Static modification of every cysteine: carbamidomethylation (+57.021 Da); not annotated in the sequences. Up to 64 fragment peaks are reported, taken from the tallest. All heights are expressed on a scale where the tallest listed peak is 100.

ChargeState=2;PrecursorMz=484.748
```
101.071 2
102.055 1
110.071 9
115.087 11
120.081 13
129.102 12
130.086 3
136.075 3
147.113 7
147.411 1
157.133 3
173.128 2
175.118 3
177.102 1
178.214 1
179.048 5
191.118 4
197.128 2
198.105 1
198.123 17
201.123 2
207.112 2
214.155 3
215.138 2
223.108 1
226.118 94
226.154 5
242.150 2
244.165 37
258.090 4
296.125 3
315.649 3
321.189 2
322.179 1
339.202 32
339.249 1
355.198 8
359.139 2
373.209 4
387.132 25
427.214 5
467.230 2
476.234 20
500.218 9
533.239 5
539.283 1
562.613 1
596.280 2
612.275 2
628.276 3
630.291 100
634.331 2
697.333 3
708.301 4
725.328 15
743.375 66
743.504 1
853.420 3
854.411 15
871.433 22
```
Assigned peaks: 101.07 = immonium Q | 102.06 = immonium E | 129.10 = y1-H2O | 130.09 = y1-NH3 | 147.11 = y1 | 198.12 = a2 | 214.16 = internal QL-CO | 226.12 = b2 | 226.15 = y2-H2O | 242.15 = internal QL | 244.17 = y2 | 258.09 = internal PC | 315.65 = y5 2+ | 321.19 = b3-H2O | 322.18 = b3-NH3 | 339.20 = b3 | 355.20 = y3-H2O | 373.21 = y3 | 387.13 = internal PCE | 427.21 = y7-H2O 2+ | 476.23 = precursor-NH3 2+ | 500.22 = internal LPCE | 533.24 = y4 | 596.28 = b5 | 612.28 = y5-H2O | 630.29 = y5 | 697.33 = a6 | 708.30 = b6-NH3 | 725.33 = b6 | 743.38 = y6 | 853.42 = y7-H2O | 854.41 = y7-NH3 | 871.43 = y7
Assignment: PQLPCEPK
Assignment confidence: 99%
Mods: only the fixed ones; Calculated mass: 967.4797 Da; Bonds covered: 7 of 7

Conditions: Conditions of this sample: run type: standard; material: synthetic tryptic peptide pool. Fragmentation by HCD; spectra measured on Orbitrap Fusion ETD. The peptides are synthetic standards.